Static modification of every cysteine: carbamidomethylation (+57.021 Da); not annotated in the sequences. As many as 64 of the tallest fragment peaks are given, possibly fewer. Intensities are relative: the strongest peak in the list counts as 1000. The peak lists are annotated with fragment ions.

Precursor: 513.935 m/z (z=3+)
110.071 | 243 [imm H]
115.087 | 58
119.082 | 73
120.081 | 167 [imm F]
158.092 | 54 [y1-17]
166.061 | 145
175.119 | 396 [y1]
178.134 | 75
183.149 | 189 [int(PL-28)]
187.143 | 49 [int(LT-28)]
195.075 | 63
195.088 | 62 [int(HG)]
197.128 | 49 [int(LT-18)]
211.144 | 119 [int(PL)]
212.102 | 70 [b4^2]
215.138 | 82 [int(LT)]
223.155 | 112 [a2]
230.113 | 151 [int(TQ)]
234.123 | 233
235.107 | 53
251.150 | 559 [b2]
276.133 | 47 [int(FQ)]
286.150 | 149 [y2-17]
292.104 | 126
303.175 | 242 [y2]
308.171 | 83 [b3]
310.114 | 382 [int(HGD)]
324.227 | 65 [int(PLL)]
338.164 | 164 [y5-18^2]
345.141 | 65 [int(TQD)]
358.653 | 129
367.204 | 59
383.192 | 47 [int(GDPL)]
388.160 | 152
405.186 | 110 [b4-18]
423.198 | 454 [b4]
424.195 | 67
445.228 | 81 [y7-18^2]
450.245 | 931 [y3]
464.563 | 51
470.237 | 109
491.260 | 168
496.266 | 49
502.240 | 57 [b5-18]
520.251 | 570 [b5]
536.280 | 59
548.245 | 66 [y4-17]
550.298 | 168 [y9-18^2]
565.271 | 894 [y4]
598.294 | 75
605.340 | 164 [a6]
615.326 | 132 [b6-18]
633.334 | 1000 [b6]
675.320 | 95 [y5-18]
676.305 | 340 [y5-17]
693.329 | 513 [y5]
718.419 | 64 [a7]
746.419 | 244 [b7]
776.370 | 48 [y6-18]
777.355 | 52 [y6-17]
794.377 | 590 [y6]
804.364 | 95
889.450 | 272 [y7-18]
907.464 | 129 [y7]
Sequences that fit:
1. LHGDPLLTQDFQR - 99%
Modified residues: none
Molecular formula: C68H106N20O21
Backbone bonds with an ion: 11 of 12
Source protein: DDB1- and CUL4-associated factor 5 (DCAF5, Q96JK2)
Residues: 23-35
Protein's organism: Homo sapiens
Measured neutral mass: 1538.783 Da

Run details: Source organism: Homo sapiens. Fragmented by HCD.